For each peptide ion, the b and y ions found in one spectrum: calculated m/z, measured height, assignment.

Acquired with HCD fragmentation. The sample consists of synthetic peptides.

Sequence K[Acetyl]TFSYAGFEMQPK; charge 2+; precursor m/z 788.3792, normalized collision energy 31
147.113  12% <y1+>
244.166  100% <y2+>
272.160  61% <b2+>
372.224  8% <y3+>
419.229  27% <b3+>
503.265  8% <y4+>
632.307  11% <y5+>
779.376  24% <y6+>
836.397  56% <y7+>
907.434  62% <y8+>
1070.498  46% <y9+>
1157.530  40% <y10+>
1304.598  54% <y11+>
1405.646  22% <y12+>

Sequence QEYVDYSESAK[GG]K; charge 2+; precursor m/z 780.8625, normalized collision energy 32
147.113  8% <y1+>
258.108  37% <b2+>
389.251  38% <y2+>
421.172  33% <b3+>
460.288  18% <y3+>
520.240  2% <b4+>
547.320  34% <y4+>
676.362  19% <y5+>
763.394  52% <y6+>
926.458  50% <y7+>
1041.485  100% <y8+>
1140.553  37% <y9+>
1303.616  34% <y10+>
1432.659  3% <y11+>

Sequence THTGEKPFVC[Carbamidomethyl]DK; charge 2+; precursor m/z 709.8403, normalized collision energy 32
147.113  7% <y1+>
239.114  100% <b2+>
262.140  9% <y2+>
340.162  18% <b3+>
397.183  3% <b4+>
422.170  24% <y3+>
521.239  10% <y4+>
526.226  7% <b5+>
590.787  9% <y10++>
636.788  5% <b11++>
654.321  8% <b6+>
659.316  14% <y11++>
668.307  3% <y5+>
765.360  49% <y6+>
893.455  12% <y7+>
898.442  3% <b8+>
997.510  7% <b9+>
1022.498  3% <y8+>
1079.519  26% <y9+>
1157.541  3% <b10+>
1180.567  47% <y10+>
1272.568  2% <b11+>

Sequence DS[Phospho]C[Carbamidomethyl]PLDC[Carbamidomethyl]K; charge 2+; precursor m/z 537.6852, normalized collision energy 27
147.113  13% <y1+>
283.033  2% <b2+>
307.143  39% <y2+>
316.657  6% <y5++>
396.673  2% <y6++>
422.170  14% <y3+>
535.254  8% <y4+>
632.307  100% <y5+>
792.338  5% <y6+>

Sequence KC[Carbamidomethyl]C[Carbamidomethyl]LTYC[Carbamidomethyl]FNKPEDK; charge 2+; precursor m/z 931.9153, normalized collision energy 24
488.235  64% <y4+>
801.349  9% <b12++>
858.863  91% <b13++>
867.868  100% <y13++>
1200.535  9% <y9+>
1375.596  18% <b10+>

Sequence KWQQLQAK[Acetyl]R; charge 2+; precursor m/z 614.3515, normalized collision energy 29
175.119  22% <y1+>
315.182  13% <b2+>
345.224  7% <y2+>
416.262  13% <y3+>
443.240  9% <b3+>
457.264  2% <y7++>
527.296  1% <b8++>
544.320  28% <y4+>
550.304  17% <y8++>
571.299  1% <b4+>
657.404  31% <y5+>
684.383  5% <b5+>
785.463  54% <y6+>
812.441  4% <b6+>
883.478  3% <b7+>
913.521  100% <y7+>
1053.584  5% <b8+>
1099.601  72% <y8+>

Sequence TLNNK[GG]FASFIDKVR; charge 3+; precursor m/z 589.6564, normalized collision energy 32
175.119  22% <y1+>
201.645  6% <y3++>
215.139  40% <b2+>
274.187  8% <y2+>
315.700  10% <y5++>
389.235  11% <y6++>
402.282  35% <y3+>
432.751  18% <y7++>
443.225  4% <b4+>
468.269  12% <y8++>
517.309  78% <y4+>
541.803  25% <y9++>
630.393  55% <y5+>
662.872  28% <y10++>
685.363  5% <b5+>
719.894  41% <y11++>
776.915  100% <y12++>
832.431  6% <b6+>
833.457  7% <y13++>
864.494  66% <y7+>
935.531  70% <y8+>
1082.599  62% <y9+>
1324.737  5% <y10+>

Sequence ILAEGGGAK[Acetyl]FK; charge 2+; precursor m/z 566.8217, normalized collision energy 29
147.113  9% <y1+>
227.175  46% <b2+>
294.181  2% <y2+>
298.213  11% <b3+>
325.187  1% <y6++>
418.219  1% <y8++>
427.255  2% <b4+>
453.738  1% <y9++>
464.287  5% <y3+>
510.280  2% <y10++>
535.324  2% <y4+>
592.345  4% <y5+>
649.367  9% <y6+>
706.388  44% <y7+>
835.431  29% <y8+>
906.468  100% <y9+>
1019.552  11% <y10+>